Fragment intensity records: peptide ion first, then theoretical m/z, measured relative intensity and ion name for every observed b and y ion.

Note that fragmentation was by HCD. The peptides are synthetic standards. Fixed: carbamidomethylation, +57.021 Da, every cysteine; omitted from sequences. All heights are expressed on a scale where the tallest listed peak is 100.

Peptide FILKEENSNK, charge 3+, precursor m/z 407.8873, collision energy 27
147.1128 51 y1+
261.1557 18 y2+
261.1598 18 b2+
424.7090 61 y7++
462.2307 8 y4+
481.2511 100 y8++
481.2531 100 b8++
537.7931 25 y9++
591.2733 13 y5+
720.3159 76 y6+

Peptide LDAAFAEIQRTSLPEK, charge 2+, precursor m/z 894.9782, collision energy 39
147.1128 32 y1+
229.1183 100 b2+
276.1554 20 y2+
300.1554 81 b3+
371.1925 16 b4+
373.2082 72 y3+
486.2922 5 y4+
518.2609 3 b5+
573.3243 2 y5+
589.2980 4 b6+
674.3719 4 y6+
718.3406 5 b7+
830.4730 9 y7+
958.5316 13 y8+
1071.6157 18 y9+
1115.5844 3 b10+
1200.6583 20 y10+
1271.6954 29 y11+
1303.6641 10 b12+
1416.7482 4 b13+
1418.7638 17 y12+
1489.8009 6 y13+
1560.8380 2 y14+

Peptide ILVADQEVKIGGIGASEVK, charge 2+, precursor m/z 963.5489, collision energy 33
147.1128 28 y1+
227.1754 100 b2+
246.1812 33 y2+
326.2438 25 b3+
462.2558 13 y4+
590.3144 32 y6+
707.8986 9 y14++
760.4199 17 y8+
765.4121 8 y15++
769.4091 24 b7+
800.9307 29 y16++
817.4414 84 y9+
850.4649 27 y17++
868.4775 21 b8+
930.5255 59 y10+
1058.6205 69 y11+
1109.6565 19 b10+
1157.6888 41 y12+
1286.7314 15 y13+
1414.7900 13 y14+
1529.8170 15 y15+
1600.8541 30 y16+

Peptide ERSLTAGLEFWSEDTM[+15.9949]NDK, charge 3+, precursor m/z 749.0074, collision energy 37
147.1128 11 y1+
262.1397 9 y2+
286.1510 4 b2+
373.1830 4 b3+
376.1827 20 y3+
486.2671 2 b4+
523.2181 10 y4+
587.3148 6 b5+
624.2657 19 y5+
645.8275 4 b11++
658.3519 7 b6+
715.3734 62 b7+
739.2927 13 y6+
828.4574 34 b8+
868.3353 11 y7+
955.3673 30 y8+
957.5000 100 b9+
1104.5684 24 b10+
1141.4467 7 y9+